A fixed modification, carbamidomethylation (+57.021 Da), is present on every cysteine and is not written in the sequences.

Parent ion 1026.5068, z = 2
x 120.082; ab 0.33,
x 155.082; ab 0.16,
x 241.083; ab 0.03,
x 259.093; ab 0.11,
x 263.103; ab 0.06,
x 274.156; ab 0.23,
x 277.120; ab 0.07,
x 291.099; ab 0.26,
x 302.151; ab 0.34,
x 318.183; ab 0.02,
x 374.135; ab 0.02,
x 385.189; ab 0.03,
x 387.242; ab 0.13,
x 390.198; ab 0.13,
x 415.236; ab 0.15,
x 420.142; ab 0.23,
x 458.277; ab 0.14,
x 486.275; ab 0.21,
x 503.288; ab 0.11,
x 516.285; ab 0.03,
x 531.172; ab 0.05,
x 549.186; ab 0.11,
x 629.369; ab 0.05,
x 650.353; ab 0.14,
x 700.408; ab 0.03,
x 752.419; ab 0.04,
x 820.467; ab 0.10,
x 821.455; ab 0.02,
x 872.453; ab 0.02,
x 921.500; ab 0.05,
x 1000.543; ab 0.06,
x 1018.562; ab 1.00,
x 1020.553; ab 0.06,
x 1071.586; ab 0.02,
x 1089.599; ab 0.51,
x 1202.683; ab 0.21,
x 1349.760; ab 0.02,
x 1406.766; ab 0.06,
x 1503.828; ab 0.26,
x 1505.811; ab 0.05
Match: (fo)-DFEEPGFLAPTGLFLGGEK, 75%; or something else, 25%
Observed mass: 2050.999 Da
Fragment matches: 120.082 = immonium F | 155.082 = int(PG) | 241.083 = int(EE-H2O) | 259.093 = int(EE) | 263.103 = a2 | 277.120 = int(FE) | 291.099 = b2 | 302.151 = int(PGF) | 318.183 = int(GFL) | 390.198 = y4 | 415.236 = int(PGFL) | 420.142 = b3 | 486.275 = int(PGFLA) | 503.288 = y5 | 516.285 = int(PTGLF) | 531.172 = b4-H2O | 549.186 = b4 | 629.369 = int(PTGLFL) | 650.353 = y6 | 752.419 = y15++ | 820.467 = y8 | 872.453 = y17-H2O++ | 921.500 = y9 | 1000.543 = y10-H2O | 1018.562 = y10 | 1071.586 = y11-H2O | 1089.599 = y11 | 1202.683 = y12 | 1349.760 = y13 | 1406.766 = y14 | 1503.828 = y15

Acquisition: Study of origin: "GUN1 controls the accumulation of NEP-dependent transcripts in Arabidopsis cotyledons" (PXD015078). The specimen is from Arabidopsis thaliana. Sample details: strain: Col-0; genotype: wild type; material: seedlings (cotyledons); treatment: lincomycin; time: 6 days after sowing; extract: soluble protein fraction. Protease: trypsin. The instrument in this experiment was Q Exactive.